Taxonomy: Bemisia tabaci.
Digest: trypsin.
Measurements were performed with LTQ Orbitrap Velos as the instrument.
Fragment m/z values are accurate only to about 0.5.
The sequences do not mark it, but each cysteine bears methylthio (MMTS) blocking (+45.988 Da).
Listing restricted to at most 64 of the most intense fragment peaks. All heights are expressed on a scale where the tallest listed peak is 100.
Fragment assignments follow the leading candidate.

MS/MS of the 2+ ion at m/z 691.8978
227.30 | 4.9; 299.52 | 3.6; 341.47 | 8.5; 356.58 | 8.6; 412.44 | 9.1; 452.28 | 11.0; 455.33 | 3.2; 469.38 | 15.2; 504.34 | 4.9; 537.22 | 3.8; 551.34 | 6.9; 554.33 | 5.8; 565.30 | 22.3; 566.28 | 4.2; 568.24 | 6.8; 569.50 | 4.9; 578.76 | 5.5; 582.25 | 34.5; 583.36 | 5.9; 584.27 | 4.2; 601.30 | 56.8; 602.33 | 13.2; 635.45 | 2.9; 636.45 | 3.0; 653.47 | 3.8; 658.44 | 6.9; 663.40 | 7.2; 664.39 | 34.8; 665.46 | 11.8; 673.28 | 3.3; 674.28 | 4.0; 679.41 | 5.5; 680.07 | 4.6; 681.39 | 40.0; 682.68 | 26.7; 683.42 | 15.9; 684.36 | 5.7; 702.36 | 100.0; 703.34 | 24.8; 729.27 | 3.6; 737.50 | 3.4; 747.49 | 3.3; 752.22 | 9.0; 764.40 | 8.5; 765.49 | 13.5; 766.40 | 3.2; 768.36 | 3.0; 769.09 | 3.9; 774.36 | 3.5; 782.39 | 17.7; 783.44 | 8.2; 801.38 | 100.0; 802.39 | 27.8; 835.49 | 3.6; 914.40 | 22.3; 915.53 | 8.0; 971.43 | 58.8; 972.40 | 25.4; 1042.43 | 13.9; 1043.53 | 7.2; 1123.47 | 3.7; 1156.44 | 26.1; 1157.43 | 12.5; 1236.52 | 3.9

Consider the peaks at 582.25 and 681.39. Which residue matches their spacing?
Spacing 99.14 -> valine (V), residue mass 99.07.

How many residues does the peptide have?
Peptide length = 13 residues.

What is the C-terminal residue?
Residue: lysine (K).

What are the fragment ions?
504.34 y4; 601.30 y5; 702.36 y6; 801.38 y7; 914.40 y8; 971.43 y9; 1042.43 y10; 1156.44 y11; 578.76 y11++; 635.45 y12++; 469.38 b5; 582.25 b6; 681.39 b7; 782.39 b8; 1123.47 b11; 1236.52 b12; 452.28 b5-NH3; 565.30 b6-NH3; 663.40 b7-H2O; 664.39 b7-NH3; 764.40 b8-H2O; 554.33 a6; 682.68 prec-H2O++; 566.28 b6-NH3 isotope; 583.36 b6 isotope; 602.33 y5 isotope; 665.46 b7-NH3 isotope; 703.34 y6 isotope; 783.44 b8 isotope; 802.39 y7 isotope; 915.53 y8 isotope; 972.40 y9 isotope; 1043.53 y10 isotope; 1157.43 y11 isotope

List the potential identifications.
IINAGLVTPDELK
Estimated probability: 99%

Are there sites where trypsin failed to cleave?
It has none.

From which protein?
Pyruvate dehydrogenase E1 component subunit alpha (BEMITA_LOCUS9060, A0A7S5LJX1), residues 323 to 335.

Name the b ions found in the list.
b5, b6, b7, b8, b11 and b12.

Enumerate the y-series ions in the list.
y4, y5, y6, y7, y8, y9, y10, y11 and y12.